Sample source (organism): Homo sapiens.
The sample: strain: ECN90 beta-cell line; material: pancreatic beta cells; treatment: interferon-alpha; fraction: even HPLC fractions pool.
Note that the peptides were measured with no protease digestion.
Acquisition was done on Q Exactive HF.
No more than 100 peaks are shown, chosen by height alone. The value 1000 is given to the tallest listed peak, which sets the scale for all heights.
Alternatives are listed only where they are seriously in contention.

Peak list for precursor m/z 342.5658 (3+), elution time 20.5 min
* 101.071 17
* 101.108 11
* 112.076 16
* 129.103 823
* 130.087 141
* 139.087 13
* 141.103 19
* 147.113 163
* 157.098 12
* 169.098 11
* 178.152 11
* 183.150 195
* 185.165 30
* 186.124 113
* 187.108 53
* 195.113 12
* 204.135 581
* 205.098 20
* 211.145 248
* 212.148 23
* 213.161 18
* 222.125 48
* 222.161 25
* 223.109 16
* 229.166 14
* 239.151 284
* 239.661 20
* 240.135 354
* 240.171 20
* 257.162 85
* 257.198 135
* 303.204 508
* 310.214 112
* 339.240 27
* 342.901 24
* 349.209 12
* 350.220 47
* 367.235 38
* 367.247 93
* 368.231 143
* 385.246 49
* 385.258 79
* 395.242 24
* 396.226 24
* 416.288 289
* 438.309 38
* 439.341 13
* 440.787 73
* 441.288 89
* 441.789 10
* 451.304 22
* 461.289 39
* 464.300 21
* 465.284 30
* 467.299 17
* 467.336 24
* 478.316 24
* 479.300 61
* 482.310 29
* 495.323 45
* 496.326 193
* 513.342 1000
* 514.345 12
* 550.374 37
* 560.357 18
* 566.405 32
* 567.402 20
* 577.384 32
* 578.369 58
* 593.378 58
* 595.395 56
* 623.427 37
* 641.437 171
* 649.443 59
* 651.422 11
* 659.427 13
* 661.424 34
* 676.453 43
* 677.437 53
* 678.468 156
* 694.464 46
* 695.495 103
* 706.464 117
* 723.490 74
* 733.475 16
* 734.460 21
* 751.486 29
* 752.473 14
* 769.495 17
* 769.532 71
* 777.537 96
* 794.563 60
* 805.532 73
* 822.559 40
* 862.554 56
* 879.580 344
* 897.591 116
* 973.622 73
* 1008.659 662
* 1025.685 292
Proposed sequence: KQKKPLVGK
Confidence: high
Modifications: none; Elemental formula: C47H88N14O11; Calculated monoisotopic mass: 1024.6757 Da; Share of listed intensity explained: 76%; Backbone bonds with an ion: 8 of 8; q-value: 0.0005; Protein: Large ribosomal subunit protein uL4 (RPL4, P36578); Location: 391-399; Observed mass: 1024.676 Da
What each peak is:
- imm. Q, 101.071
- a1+, 101.108
- y1-H2O+, 129.103
- y1-NH3+, 130.087
- y1+, 147.113
- internal-VG, 157.098
- internal-PL-CO, 183.150
- internal-LV-CO, 185.165
- y2-H2O+, 186.124
- y2-NH3+, 187.108
- y2+, 204.135
- internal-PL, 211.145
- internal-PL isotope, 212.148
- internal-LV, 213.161
- a2+, 229.166
- b2-H2O+, 239.151
- b2-NH3+, 240.135
- b2+, 257.162
- internal-KK, 257.198
- y3+, 303.204
- internal-PLV, 310.214
- internal-KPL, 339.240
- internal-PLVG, 367.235
- b3-H2O+, 367.247
- b3-NH3+, 368.231
- b3+, 385.258
- y4+, 416.288
- internal-KPLV, 438.309
- y8-NH3++, 440.787
- internal-KKPL, 467.336
- internal-QKKP, 482.310
- b4-NH3+, 496.326
- y5+, 513.342
- y5+ isotope, 514.345
- b5-NH3+, 593.378
- y6+, 641.437
- a6+, 695.495
- b6-NH3+, 706.464
- b6+, 723.490
- y7+, 769.532
- a7+, 794.563
- b7-NH3+, 805.532
- b7+, 822.559
- b8-NH3+, 862.554
- b8+, 879.580
- y8+, 897.591
- precursor+, 1025.685